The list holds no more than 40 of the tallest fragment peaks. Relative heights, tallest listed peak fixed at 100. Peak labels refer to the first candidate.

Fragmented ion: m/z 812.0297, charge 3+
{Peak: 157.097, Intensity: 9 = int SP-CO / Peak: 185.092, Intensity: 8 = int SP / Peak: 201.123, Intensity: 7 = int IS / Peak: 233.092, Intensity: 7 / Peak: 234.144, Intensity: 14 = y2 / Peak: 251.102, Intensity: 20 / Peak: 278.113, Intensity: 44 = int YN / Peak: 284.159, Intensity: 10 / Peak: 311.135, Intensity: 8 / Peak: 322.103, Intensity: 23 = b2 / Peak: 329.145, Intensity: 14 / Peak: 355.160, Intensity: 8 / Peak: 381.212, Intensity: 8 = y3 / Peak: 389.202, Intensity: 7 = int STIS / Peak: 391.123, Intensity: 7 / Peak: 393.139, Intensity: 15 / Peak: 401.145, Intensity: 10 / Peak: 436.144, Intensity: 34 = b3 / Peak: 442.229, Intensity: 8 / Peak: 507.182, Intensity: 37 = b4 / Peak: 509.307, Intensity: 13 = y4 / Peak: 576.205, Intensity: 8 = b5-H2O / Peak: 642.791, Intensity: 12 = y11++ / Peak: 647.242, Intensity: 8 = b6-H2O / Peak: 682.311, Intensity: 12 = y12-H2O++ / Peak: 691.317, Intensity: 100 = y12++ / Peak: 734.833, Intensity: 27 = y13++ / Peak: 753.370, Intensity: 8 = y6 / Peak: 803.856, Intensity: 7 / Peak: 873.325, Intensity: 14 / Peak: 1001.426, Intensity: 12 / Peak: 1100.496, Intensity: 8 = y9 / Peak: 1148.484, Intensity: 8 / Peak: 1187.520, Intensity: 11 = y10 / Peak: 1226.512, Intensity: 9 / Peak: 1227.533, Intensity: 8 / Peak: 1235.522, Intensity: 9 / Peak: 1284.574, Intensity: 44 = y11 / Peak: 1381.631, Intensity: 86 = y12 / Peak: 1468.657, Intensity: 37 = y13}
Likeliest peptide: (carb)-DYNASASTISPPSSMEEDKFSK (confidence 90%)
Elemental formula: C102H156N26O41S; Calculated mass: 2433.0642 Da; Precursor error: +1.3 ppm; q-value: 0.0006; Protein's organism: Rattus norvegicus; Observed mass: 2433.067 Da

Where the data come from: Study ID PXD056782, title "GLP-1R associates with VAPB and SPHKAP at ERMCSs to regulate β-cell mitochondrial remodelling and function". Sample origin: Rattus norvegicus. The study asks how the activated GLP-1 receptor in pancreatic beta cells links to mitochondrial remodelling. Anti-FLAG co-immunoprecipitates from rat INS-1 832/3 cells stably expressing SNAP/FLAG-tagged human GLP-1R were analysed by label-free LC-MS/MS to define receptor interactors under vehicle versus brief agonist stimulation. Recorded for this sample: material: beta cell line (insulinoma cells); extract: anti-FLAG co-immunoprecipitate, on-bead tryptic digest. The proteins had been digested by trypsin. Instrument: Q Exactive (fragmentation by HCD).